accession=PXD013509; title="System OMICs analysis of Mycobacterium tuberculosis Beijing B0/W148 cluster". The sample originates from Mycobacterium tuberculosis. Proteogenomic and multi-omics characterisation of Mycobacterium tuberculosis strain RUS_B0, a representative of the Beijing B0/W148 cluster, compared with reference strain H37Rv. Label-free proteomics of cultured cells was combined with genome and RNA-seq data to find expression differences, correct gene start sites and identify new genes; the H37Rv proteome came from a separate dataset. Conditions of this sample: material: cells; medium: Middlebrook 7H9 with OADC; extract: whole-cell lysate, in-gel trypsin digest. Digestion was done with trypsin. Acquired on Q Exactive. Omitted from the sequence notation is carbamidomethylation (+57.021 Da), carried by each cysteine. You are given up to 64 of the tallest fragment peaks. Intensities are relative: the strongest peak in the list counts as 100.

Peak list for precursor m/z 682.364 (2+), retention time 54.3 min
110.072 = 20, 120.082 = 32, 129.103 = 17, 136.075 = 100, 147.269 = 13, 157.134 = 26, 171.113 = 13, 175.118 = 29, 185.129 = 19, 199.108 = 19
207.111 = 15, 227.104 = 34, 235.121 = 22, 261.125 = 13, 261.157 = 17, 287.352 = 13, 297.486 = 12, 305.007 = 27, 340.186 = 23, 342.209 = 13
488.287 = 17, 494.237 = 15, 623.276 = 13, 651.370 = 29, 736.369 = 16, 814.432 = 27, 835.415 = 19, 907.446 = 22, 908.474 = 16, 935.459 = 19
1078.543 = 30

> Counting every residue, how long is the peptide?
Residue count: 13.

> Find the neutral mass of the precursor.
1362.713 Da = 2 × (m/z − 1.00728).

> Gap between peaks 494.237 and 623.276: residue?
The gap amounts to 129.039; the matching residue is glutamate (E) at residue mass 129.043.

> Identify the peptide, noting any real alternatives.
ALTTAAVLEGFDR
Assignment confidence: near certain

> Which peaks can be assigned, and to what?
| m/z | ion |
|---|---|
| 120.082 | Imm-F |
| 1078.543 | y10+ |
| 175.118 | y1+ |
| 157.134 | a2+ |
| 185.129 | b2+ |
| 835.415 | y7+ |
| 736.369 | y6+ |
| 494.237 | y4+ |
| 623.276 | y5+ |